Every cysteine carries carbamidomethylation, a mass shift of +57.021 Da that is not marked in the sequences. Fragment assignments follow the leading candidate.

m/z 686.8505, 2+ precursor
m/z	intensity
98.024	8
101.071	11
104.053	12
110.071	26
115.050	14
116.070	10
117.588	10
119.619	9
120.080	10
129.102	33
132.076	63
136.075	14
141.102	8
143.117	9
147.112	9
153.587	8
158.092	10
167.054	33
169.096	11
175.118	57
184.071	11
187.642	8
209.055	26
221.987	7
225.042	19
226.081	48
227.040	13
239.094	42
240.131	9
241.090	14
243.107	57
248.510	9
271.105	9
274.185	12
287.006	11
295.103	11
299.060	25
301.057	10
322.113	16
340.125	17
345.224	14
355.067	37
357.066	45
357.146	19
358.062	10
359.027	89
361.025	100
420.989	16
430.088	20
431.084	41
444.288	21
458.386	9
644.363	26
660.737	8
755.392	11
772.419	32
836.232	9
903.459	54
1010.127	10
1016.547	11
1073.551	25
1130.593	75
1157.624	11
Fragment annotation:
  175.118 y1
  274.185 y2
  345.224 y3
  444.288 y4
  644.363 y6
  772.419 y7
  903.459 y8
  1016.547 y9
  1073.551 y10
  1130.593 y11
  243.107 b2
  357.146 b4
  158.092 y1-NH3
  755.392 y7-NH3
  226.081 b2-NH3
  340.125 b4-NH3
  101.071 imm(Q)
  104.053 imm(M)
Candidate: NQGGIMQAEVAVR (confidence 0.99)
PTMs: none
Elemental formula: C56H97N19O19S
Monoisotopic mass: 1371.6929 Da
Mass error: -4.7 ppm
Explained intensity: 36%
Cleavages seen: 10 of 12
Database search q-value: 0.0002
Taxon: Nitrospira moscoviensis
Neutral mass: 1371.686 Da

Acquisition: Sample source (organism): Nitrospira moscoviensis. The sample: run type: fraction series; strain: M-1; genome: NZ_CP011801.1; material: cells; medium: NOB mineral salts medium with nitrite; setting: membrane bioreactor, steady state; extract: soluble protein fraction, high pH reversed-phase fractionated; fraction: high pH fraction 3. The proteins underwent trypsin digestion. Acquisition was done on Q Exactive.